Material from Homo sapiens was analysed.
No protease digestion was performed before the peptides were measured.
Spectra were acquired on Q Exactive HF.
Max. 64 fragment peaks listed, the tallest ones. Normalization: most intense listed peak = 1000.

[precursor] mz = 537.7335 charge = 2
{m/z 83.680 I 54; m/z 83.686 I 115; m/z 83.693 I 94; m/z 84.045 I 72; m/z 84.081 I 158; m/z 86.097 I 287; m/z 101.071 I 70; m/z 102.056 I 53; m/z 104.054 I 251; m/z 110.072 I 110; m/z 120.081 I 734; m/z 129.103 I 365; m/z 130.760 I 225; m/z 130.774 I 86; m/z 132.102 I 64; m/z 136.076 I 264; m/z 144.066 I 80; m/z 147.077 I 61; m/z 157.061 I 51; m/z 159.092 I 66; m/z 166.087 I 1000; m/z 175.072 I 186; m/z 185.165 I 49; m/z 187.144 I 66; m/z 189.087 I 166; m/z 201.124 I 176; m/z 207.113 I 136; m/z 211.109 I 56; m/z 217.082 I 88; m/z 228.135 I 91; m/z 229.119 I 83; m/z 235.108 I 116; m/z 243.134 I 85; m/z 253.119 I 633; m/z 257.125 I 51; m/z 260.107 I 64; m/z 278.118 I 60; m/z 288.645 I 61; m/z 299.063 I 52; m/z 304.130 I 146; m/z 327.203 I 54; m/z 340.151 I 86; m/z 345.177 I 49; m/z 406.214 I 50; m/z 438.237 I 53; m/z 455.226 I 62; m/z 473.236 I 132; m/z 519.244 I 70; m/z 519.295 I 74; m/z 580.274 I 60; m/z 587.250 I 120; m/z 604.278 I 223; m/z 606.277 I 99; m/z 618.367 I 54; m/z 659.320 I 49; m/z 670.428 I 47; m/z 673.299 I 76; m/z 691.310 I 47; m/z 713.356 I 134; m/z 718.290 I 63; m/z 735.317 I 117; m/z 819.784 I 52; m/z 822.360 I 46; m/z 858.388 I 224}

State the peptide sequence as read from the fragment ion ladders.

At charge 2+, a precursor m/z of 537.7335 gives a neutral mass of 1073.452 Da.

From the C-terminus, the y series, with water plus one proton (19.018) as its origin:
y1 166.087: +147.069 = F
y2 253.119: +87.032 = S
y3 340.151: +87.032 = S
y? 858.388: +518.237 = an unassigned stretch
From the final y ion to the whole peptide (MH+): 216.07 = possibly D + T, or E + S (order not shown)

Reading the b ions from the N-terminus, with a proton (1.007) as the start:
b2 217.082: +216.075 = possibly C + L/I, or D + T, or E + S (order not shown)
b3 345.177: +128.095 = K
b4 473.236: +128.059 = Q
b5 604.278: +131.042 = M
b6 735.317: +131.039 = M
Beyond the last b ion, up to the whole peptide (MH+, less water): 321.13 = an unassigned stretch

Together the steps give [216.075 Da]KQMMSSF, with each open stretch written as its mass.

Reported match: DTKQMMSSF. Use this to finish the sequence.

Gap 216.075 -> DT (216.075)
The whole peptide comes to 1073.452 Da, against 1073.452 measured.

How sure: very strong
Ion assignments: y1+ at 166.087 | y2+ at 253.119 | y3+ at 340.151 | y7+ at 858.388 | b2+ at 217.082 | b3+ at 345.177 | b4+ at 473.236 | b5+ at 604.278 | b6+ at 735.317 | y2-H2O+ at 235.108 | b4-H2O+ at 455.226 | b5-NH3+ at 587.250 | b6-NH3+ at 718.290 | a2+ at 189.087 | internal SS-CO at 147.077 | internal SS-H2O at 157.061 | internal SS at 175.072 | internal QM at 260.107 | internal KQMM at 519.244 | Q-NH3 immonium at 84.045 | K-NH3 immonium at 84.081 | Q immonium at 101.071 | M immonium at 104.054 | F immonium at 120.081